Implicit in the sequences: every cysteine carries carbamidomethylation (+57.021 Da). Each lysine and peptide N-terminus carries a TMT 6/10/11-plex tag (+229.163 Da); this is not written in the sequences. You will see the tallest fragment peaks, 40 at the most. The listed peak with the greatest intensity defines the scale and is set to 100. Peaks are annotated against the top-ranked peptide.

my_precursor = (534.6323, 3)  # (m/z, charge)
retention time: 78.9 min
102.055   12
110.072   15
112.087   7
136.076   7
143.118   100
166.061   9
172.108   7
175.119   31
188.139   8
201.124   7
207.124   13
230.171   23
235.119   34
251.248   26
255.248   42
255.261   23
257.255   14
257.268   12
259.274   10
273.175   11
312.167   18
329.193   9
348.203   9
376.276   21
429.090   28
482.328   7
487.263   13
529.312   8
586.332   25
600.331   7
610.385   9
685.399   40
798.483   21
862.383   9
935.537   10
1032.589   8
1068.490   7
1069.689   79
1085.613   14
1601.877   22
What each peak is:
y1 175.119
y7 862.383
b7 1085.613
b8++ 600.331
b2-NH3 482.328
b3-NH3 610.385
p 1601.877
imm(E) 102.055
imm(R-NH3) 112.087
whole tag 230.171
Rank 1: RLQLSEENLDR, probability 0.90
Elemental formula: C64[13C]4H117N20[15N]O23 | Backbone bonds with an ion: 4 of 10 | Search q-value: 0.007 | Protein match: Uncharacterized protein (A0A3Q2CAL8) | Location: 56-66 | Observed mass: 1600.875 Da

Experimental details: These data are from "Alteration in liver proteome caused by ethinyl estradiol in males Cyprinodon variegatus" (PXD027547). Sample organism: Cyprinodon variegatus. Experimental condition: run type: fraction series; material: liver; sex: male; TMT mix: 5 ethinyl estradiol 100 ng/L pools and 5 solvent control (DMSO) pools; time: 7 days exposure. Proteins were cut into peptides with trypsin. The data come from LTQ Orbitrap Elite.